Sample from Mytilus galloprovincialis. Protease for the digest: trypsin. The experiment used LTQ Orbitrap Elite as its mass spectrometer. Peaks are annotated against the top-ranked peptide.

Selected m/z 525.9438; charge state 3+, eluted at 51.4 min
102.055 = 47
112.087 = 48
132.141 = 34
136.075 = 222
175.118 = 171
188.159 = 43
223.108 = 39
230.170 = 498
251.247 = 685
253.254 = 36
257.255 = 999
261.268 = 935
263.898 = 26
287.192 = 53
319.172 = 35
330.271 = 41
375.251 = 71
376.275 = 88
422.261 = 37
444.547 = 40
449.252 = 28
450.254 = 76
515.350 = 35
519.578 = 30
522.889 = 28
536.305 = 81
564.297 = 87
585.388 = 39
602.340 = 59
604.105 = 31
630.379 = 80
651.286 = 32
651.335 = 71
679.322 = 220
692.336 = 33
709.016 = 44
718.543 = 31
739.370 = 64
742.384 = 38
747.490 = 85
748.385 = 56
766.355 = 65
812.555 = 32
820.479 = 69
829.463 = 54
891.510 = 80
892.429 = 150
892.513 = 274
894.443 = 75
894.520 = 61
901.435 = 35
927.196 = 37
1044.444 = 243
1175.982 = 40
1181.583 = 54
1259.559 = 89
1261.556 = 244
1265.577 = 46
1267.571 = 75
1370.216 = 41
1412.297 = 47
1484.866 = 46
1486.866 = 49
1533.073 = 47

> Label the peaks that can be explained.
whole tag = 230.17; b7 = 1044.44; immonium Y = 136.08; b4 = 679.32; y1 = 175.12; b3 = 564.30; a3 = 536.31; y3-NH3 = 630.38; b2 = 450.25; b5 = 766.36; b1 = 287.19; immonium R-NH3 = 112.09; a2 = 422.26; y2-NH3 = 515.35; y5++ = 449.25

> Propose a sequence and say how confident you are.
1) [TMT6plex]-GYNDSYDK[TMT6plex]R, confident

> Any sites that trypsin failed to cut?
Missed cleavages: 1; C-terminal to K8.

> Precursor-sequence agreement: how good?
The error is +0.1 ppm relative to the theoretical m/z of 525.9438.

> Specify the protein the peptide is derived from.
Neuronal cell adhesion molecule (MGAL_10B040741, A0A8B6CBW5), residues 1224 to 1232; the same sequence is also encoded elsewhere (other genes: 1).